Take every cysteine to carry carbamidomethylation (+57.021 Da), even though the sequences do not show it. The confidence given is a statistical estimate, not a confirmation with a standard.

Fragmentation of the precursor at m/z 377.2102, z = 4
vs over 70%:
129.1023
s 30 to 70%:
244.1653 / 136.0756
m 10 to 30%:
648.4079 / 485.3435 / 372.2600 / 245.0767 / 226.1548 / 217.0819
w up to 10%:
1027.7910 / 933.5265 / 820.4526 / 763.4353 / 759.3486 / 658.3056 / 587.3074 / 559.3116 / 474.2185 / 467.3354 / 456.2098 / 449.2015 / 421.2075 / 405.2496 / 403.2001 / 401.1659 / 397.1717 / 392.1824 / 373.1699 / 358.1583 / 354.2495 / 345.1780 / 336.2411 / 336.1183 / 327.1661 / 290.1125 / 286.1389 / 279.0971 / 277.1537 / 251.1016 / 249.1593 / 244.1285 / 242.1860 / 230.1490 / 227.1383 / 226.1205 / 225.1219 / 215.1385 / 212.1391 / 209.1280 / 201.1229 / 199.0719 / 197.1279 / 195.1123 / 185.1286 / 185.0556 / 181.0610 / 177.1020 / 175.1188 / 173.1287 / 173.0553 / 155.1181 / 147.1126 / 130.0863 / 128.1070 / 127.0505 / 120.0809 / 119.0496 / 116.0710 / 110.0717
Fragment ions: y1-18 (129.1023), y1-17 (130.0863), imm Y (136.0756), y1 (147.1126), a2 (173.1287), b2 (201.1229), y2-18 (226.1548), y2-17 (227.1383), y2 (244.1653), int(LGD) (286.1389), int(TKD-18) (327.1661), int(GDY) (336.1183), int(TKD) (345.1780), y3-18 (354.2495), int(DEL) (358.1583), y3 (372.2600), int(KDE) (373.1699), int(DYL) (392.1824), int(YLK) (405.2496), int(LGDY) (449.2015), y4-18 (467.3354), int(TKDE) (474.2185), y4 (485.3435), y5 (648.4079), y6 (763.4353), y7 (820.4526)
Possible identities:
1. VTKDELGDYLKPK, probability 99%
Elemental formula: C68H112N16O22; Bond coverage: 8 of 12; From protein: Large ribosomal subunit protein mL46 (MRPL46, Q9H2W6); Protein's organism: Homo sapiens; Residues the ladder does not order: V1-T2, K3-L6

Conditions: Origin (species): Homo sapiens. Fragmentation was carried out by HCD.